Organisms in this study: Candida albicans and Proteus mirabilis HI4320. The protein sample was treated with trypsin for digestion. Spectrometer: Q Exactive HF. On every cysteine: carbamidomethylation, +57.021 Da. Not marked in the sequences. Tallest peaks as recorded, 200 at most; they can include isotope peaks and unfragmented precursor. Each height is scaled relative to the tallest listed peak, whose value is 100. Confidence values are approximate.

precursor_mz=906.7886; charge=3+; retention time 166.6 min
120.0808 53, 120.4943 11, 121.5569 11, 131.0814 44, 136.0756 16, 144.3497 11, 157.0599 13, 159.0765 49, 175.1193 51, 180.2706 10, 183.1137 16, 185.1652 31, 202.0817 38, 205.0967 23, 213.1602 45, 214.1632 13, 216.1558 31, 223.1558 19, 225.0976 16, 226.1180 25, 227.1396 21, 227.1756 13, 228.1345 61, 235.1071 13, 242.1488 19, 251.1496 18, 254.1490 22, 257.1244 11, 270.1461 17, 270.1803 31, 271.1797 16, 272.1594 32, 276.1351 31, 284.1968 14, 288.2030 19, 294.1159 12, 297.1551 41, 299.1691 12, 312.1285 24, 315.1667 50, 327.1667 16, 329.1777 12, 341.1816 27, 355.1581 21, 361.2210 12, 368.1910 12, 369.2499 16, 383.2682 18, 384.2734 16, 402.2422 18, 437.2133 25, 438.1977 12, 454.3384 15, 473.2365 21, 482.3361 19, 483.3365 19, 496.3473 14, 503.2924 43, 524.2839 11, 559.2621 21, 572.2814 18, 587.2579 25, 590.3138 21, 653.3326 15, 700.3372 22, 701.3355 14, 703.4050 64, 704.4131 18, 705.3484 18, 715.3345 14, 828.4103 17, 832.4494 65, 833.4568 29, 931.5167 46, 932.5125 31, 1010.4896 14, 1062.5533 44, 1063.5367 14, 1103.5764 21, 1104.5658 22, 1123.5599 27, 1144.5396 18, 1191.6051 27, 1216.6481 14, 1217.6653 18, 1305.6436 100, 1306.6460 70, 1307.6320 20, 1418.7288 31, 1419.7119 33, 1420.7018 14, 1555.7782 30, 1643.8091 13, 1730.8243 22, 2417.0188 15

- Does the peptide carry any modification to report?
  No reportable modification.

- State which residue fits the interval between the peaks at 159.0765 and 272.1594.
  The difference is 113.0829, which corresponds to leucine or isoleucine (L/I), residue mass 113.0841.

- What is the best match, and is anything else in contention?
  1. SAINSLQGAFSSHINEMVESLTNLR, probability 99%

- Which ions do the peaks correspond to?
  175.1193 [y1 +R]; 288.2030 [y2 +L]; 402.2422 [y3 +N]; 503.2924 [y4 +T]; 703.4050 [y6 +SL]; 832.4494 [y7 +E]; 931.5167 [y8 +V]; 1062.5533 [y9 +M]; 1191.6051 [y10 +E]; 1305.6436 [y11 +N]; 653.3326 [y11++]; 1418.7288 [y12 +I]; 1555.7782 [y13 +H]; 1123.5599 [y20++]; 159.0765 [b2 +SA]; 272.1594 [b3 +I]; 473.2365 [b5 +NS]; 271.1797 [y2-NH3]; 1307.6320 [y24-NH3++]; 254.1490 [b3-H2O]; 368.1910 [b4-H2O]; 131.0814 [a2]; 257.1244 [int QGA]; 276.1351 [int GAF]; 297.1551 [int INS-H2O]; 299.1691 [int AIN]; 312.1285 [int SSH]; 315.1667 [int INS]; 120.0808 [F immonium]; 704.4131 [y6 M+1]; 833.4568 [y7 M+1]; 932.5125 [y8 M+1]; 1306.6460 [y11 M+1]

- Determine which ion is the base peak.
  Ion y11 is the peak at m/z 1305.6436: the last 11 residues (NEMVESLTNLR), charge 1+.

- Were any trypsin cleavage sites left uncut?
  No missed sites.

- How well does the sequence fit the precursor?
  That is an error of -0.1 ppm, since the calculated m/z is 906.7887.

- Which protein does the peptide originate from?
  tRNA modification GTPase MnmE (mnmE, B4F0U0, Proteus mirabilis), residues 143 to 167.